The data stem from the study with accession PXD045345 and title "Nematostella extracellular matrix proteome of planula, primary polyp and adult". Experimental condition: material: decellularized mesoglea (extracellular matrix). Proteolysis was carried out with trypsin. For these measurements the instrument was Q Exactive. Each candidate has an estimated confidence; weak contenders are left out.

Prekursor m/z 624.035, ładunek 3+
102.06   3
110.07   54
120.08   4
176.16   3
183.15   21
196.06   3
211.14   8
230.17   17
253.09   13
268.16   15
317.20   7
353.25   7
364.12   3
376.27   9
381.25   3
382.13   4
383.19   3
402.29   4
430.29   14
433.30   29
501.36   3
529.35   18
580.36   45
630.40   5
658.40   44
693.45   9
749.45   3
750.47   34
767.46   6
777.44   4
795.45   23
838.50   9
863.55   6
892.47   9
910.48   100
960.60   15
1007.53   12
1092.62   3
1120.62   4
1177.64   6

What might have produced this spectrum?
{"[TMT6plex]-SIVEHDPLGIFGK[TMT6plex]": "high"}

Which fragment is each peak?
102.06: E immonium
110.07: H immonium
120.08: F immonium
183.15: internal PL-CO
211.14: internal PL
230.17: intact tag
253.09: internal HD
268.16: internal PLG
317.20: b1
364.12: internal EHD-H2O
376.27: y1
381.25: internal PLGI
382.13: internal EHD
383.19: internal DPLG
402.29: a2
430.29: b2
433.30: y2
501.36: a3
529.35: b3
580.36: y3
630.40: a4
658.40: b4
693.45: y4
750.47: y5
767.46: a5
777.44: y12^2
795.45: b5
863.55: y6
892.47: b6-H2O
910.48: b6
960.60: y7
1007.53: b7
1092.62: a8
1120.62: b8
1177.64: b9